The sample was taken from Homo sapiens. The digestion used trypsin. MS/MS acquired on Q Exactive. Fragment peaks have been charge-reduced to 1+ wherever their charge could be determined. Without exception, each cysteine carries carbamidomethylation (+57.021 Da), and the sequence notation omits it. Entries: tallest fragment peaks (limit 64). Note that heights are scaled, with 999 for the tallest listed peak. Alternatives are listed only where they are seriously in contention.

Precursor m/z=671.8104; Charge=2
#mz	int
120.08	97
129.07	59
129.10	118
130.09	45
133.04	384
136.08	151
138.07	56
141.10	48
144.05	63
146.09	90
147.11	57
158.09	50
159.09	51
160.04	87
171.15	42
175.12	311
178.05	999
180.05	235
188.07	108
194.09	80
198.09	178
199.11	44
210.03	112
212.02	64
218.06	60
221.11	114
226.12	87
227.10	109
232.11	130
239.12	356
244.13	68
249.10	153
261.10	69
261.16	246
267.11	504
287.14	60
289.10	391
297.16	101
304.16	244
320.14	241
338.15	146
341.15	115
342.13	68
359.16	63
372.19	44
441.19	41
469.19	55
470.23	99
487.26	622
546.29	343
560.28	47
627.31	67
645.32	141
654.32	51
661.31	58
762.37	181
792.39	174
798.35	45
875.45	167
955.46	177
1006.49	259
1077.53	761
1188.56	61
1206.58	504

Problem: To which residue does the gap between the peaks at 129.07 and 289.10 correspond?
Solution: Peak-to-peak difference 160.03; matches cysteine (C) with carbamidomethylation, residue mass 160.03.

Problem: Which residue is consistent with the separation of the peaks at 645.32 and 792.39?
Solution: gap=147.07; residue=phenylalanine (F); residue mass=147.07

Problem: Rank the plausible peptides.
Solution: {"AGCVYFGTPENK": "confident, 99%"}

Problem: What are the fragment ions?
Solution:
y4 487.26
b3 289.10
immonium C(cam) 133.04
y2 261.16
y8 955.46
y7 792.39
immonium Y 136.08
y6 645.32
y1-H2O 129.10
PEN internal 341.15
y4-NH3 470.23
immonium F 120.08
a3 261.10
y2-NH3 244.13
y6-H2O 627.31
b2 129.07
y1 147.11
y1-NH3 130.09
y3-H2O 372.19

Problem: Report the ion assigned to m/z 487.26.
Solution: The peak at m/z 487.26 comes from y4, that is, the last 4 residues (PENK), charge 1+.

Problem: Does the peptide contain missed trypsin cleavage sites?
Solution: The peptide contains none.

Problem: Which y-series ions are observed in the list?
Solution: y1, y2, y4, y6, y7 and y8.